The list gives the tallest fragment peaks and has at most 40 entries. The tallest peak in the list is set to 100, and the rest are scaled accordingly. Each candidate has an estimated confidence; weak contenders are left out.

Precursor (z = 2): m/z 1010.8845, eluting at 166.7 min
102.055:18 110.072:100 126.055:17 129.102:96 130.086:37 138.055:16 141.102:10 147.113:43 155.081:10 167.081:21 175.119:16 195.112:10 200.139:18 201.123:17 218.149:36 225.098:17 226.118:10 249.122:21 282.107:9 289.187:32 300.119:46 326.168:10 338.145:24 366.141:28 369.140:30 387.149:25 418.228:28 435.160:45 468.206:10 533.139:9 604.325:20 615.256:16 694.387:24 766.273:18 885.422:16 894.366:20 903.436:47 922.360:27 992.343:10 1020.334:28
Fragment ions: 147.113 = y1 +K; 218.149 = y2 +A; 289.187 = y3 +A; 418.228 = y4 +E; 604.325 = y6 +SV; 903.436 = y9 +PSD; 366.141 = b3 +(+42.01)-ADH; 533.139 = b4 +S(+79.97); 129.102 = y1-H2O; 130.086 = y1-NH3; 200.139 = y2-H2O; 201.123 = y2-NH3; 885.422 = y9-H2O; 435.160 = b4-H3PO4; 338.145 = a3; 282.107 = int PSD-H2O; 300.119 = int PSD; 387.149 = int PSDS; 102.055 = imm E; 110.072 = imm H
Candidate peptides:
- (+42.01)-ADHS(+79.97)FS(+79.97)DGVPSDSVEAAK, 90%
PTMs: acetylation on the N-terminus, phosphorylation on S4 and phosphorylation on S6 | Calculated monoisotopic mass: 2019.7500 Da | Matched intensity: 67% | Cleavages seen: 8 of 17 | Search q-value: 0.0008 | Protein match: Nucleosome assembly protein 1-like 4 (NAP1L4, Q99733) | Order not shown by the fragments: A1-H3, F5-V9, P10-D12, S13-V14

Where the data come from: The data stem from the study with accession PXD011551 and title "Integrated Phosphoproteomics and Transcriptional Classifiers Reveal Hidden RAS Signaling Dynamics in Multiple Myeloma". The sample under study is from Homo sapiens. Conditions of this sample: health: multiple myeloma; strain: MM.1S; extract: phosphopeptide enrichment (Fe3+-IMAC). The peptides result from digestion with trypsin. Which instrument and fragmentation? Q Exactive Plus and HCD.